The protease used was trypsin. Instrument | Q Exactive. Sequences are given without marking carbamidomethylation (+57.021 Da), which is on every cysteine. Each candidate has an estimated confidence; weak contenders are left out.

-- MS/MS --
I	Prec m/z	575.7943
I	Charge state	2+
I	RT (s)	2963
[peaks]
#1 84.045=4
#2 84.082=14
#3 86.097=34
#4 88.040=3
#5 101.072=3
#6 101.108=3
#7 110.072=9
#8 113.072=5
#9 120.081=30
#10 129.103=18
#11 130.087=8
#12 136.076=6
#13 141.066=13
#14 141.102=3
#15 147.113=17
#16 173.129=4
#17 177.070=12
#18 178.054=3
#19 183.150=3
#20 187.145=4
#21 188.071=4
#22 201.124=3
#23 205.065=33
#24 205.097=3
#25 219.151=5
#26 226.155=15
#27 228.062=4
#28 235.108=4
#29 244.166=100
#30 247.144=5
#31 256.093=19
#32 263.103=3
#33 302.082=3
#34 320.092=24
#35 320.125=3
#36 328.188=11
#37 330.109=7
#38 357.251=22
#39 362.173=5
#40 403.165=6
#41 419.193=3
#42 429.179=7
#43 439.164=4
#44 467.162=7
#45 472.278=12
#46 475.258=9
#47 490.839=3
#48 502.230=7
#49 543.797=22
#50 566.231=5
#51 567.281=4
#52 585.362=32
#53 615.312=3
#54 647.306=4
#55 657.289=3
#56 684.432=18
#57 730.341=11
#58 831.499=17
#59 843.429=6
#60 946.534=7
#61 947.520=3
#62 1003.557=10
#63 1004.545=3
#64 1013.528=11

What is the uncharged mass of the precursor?
1149.574 Da [(m/z − 1.00728) × 2].

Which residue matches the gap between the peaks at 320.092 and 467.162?
The distance between the peaks is 147.070, which fits the residue mass of phenylalanine (F), 147.068.

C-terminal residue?
Lysine, K.

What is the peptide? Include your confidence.
M(+15.99)GDFVLDLPK (0.99)

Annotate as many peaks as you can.
84.082 -> imm K-NH3, 86.097 -> imm L/I, 88.040 -> imm D, 101.108 -> imm K, 120.081 -> imm F, 129.103 -> y1-H2O, 130.087 -> y1-NH3, 141.066 -> b2-CH4SO, 147.113 -> y1, 177.070 -> a2, 205.065 -> b2, 219.151 -> internal FV-CO, 226.155 -> y2-H2O, 235.108 -> internal DF-CO, 244.166 -> y2, 247.144 -> internal FV, 256.093 -> b3-CH4SO, 263.103 -> internal DF, 302.082 -> b3-H2O, 320.092 -> b3, 320.125 -> internal GDF, 328.188 -> internal VLD, 357.251 -> y3, 362.173 -> internal DFV, 403.165 -> b4-CH4SO, 419.193 -> internal GDFV, 439.164 -> a4, 467.162 -> b4, 472.278 -> y4, 475.258 -> internal DFVL, 502.230 -> b5-CH4SO, 543.797 -> precursor-CH4SO(2+), 566.231 -> b5, 567.281 -> precursor-NH3(2+), 585.362 -> y5, 615.312 -> b6-CH4SO, 684.432 -> y6, 730.341 -> b7-CH4SO, 831.499 -> y7, 843.429 -> b8-CH4SO, 946.534 -> y8, 1003.557 -> y9

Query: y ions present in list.
y1, y2, y3, y4, y5, y6, y7, y8 and y9.